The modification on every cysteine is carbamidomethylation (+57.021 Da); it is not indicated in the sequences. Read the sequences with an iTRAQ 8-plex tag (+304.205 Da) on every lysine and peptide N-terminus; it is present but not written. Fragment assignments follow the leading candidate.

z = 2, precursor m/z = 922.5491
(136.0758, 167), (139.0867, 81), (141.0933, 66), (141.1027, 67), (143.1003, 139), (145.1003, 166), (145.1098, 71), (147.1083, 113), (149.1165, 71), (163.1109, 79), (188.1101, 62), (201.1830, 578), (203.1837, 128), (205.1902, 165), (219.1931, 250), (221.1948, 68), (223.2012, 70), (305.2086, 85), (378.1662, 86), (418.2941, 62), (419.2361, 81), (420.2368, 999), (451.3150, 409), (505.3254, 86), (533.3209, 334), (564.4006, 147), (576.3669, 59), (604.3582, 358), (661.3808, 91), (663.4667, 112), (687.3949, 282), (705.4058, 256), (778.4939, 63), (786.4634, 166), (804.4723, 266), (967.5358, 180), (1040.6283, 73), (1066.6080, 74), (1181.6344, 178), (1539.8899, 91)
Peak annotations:
- y(1) +K, 451.3150
- y(2) +L, 564.4006
- y(3) +V, 663.4667
- y(4) +D, 778.4939
- y(6) +YV, 1040.6283
- b(1) +D, 420.2368
- b(2) +L, 533.3209
- b(3) +A, 604.3582
- b(4) +T, 705.4058
- b(5) +V, 804.4723
- b(6) +Y, 967.5358
- b(7) +V, 1066.6080
- b(8) +D, 1181.6344
- b(4)-H2O, 687.3949
- b(5)-H2O, 786.4634
- a(2), 505.3254
- a(3), 576.3669
- int(YVD), 378.1662
- Y immonium, 136.0758
- whole tag, 305.2086
Proposed peptide: DLATVYVDVLK (confidence 0.99)
Formula: C71[13C]14H142N18[15N]2O24
Calculated mass: 1843.0916 Da
Precursor error: -4.3 ppm
Bonds covered: 10 of 10
Protein match: Apolipoprotein A-I (APOA1, P02647)
Precursor neutral mass: 1843.084 Da

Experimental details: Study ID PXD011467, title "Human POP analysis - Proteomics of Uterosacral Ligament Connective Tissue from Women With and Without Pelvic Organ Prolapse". The sample is from Homo sapiens. Conditions of this sample: material: uterosacral ligament connective tissue. enzyme=trypsin. The instrument used was Q Exactive.